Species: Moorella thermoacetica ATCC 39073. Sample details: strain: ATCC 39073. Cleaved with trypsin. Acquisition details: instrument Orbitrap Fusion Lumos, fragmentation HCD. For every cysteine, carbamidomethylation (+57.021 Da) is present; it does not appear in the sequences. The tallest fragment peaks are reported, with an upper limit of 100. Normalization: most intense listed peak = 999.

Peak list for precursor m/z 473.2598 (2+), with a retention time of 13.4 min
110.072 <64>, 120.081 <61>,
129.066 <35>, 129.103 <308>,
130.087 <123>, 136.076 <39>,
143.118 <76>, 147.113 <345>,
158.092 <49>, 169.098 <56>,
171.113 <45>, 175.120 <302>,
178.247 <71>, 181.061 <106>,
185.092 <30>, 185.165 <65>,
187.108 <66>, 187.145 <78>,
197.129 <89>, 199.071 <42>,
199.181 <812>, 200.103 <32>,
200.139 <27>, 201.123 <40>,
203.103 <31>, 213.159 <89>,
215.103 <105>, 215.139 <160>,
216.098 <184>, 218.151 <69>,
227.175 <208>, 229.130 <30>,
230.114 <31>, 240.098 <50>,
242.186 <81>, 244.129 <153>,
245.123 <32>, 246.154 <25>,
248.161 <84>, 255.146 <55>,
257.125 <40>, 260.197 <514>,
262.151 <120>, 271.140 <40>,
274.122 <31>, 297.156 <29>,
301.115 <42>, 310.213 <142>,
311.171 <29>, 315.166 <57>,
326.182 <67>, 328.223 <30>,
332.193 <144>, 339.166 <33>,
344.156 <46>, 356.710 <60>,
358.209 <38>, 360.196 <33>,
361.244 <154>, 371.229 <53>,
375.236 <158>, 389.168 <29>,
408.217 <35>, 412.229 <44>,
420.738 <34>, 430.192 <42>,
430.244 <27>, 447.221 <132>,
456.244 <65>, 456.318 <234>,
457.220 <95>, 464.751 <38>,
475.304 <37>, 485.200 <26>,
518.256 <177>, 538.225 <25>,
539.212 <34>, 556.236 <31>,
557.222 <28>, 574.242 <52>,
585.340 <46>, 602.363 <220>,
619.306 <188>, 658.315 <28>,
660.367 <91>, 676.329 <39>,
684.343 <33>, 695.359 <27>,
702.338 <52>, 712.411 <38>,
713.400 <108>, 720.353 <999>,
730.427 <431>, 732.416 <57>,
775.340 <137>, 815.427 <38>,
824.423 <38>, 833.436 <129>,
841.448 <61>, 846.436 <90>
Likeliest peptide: SQQQVLSR
ID confidence: 98%
Mods: none
Precursor mass error: +1.2 ppm
Explained intensity: 20%
Precursor neutral mass: 944.505 Da
Peak identities: 158.092 -> y1-NH3+; 175.120 -> y1+; 199.071 -> b2-NH3+; 216.098 -> b2+; 245.123 -> y2-NH3+; 262.151 -> y2+; 344.156 -> b3+; 356.710 -> y6-H2O++; 358.209 -> y3-NH3+; 375.236 -> y3+; 420.738 -> y7-H2O++; 464.751 -> parent-NH3++; 585.340 -> y5-NH3+; 602.363 -> y5+; 712.411 -> y6-H2O+; 713.400 -> y6-NH3+; 730.427 -> y6+; 841.448 -> y7-NH3+
Looks chimeric with: IITTADNAK/2 at m/z 473.76, with 147.113 -> y1+; 218.151 -> y2+; 227.175 -> b2+; 328.223 -> b3+; 332.193 -> y3+; 447.221 -> y4+; 518.256 -> y5+; 619.306 -> y6+; 720.353 -> y7+; 833.436 -> y8+